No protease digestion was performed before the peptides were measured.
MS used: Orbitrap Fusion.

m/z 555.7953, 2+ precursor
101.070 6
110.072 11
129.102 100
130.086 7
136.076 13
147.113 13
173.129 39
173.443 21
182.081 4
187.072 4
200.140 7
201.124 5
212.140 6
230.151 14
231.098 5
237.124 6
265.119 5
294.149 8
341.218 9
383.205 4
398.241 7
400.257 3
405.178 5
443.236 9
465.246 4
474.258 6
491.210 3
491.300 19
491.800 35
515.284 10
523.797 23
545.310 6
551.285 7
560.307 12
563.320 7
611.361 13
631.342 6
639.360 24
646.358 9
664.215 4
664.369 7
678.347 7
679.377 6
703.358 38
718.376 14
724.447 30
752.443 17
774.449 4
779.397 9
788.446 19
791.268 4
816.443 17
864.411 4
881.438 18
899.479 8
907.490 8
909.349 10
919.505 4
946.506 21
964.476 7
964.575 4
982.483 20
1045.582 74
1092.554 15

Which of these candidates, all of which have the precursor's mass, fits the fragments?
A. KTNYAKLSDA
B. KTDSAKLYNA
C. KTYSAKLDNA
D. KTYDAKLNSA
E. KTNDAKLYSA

C; KTYSAKLDNA.

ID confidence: 99%
Peak annotations: 560.31: y5 | 631.34: y6 | 718.38: y7 | 881.44: y8 | 982.48: y9 | 230.15: b2 | 551.29: b5 | 679.38: b6 | 907.49: b8 | 187.07: y2-17 | 864.41: y8-17 | 964.48: y9-18 | 212.14: b2-18 | 774.45: b7-18 | 136.08: Y immonium